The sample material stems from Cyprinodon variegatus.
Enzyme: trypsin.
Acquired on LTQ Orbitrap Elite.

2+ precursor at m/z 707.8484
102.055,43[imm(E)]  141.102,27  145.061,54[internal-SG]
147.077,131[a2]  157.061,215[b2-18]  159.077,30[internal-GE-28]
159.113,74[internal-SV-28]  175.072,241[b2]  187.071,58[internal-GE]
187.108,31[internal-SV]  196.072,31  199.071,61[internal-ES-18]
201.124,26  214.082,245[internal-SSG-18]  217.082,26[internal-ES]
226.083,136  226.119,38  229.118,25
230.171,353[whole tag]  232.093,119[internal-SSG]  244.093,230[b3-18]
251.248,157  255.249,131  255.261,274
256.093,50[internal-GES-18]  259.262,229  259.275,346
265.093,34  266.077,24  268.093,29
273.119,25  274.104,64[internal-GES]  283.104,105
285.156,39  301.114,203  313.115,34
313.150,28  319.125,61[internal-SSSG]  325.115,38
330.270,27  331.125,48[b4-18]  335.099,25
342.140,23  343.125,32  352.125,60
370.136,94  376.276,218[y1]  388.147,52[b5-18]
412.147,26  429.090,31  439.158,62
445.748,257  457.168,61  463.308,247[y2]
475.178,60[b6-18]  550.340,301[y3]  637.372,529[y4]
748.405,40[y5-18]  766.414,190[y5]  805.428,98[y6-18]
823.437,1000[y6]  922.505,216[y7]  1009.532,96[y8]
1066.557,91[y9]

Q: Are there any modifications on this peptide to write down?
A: Yes. Modification entry: a TMT 6/10/11-plex tag on K13.

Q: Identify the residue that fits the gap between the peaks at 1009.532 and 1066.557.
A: For a gap of 57.025, the match is glycine (G), with residue mass 57.021.

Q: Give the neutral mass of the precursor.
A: 1413.682 Da, which is the difference m/z − 1.00728 multiplied by 2.

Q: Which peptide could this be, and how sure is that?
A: SSSSGSVGESSSK(+229.16)
Est. probability: 99%

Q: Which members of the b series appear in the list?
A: b2.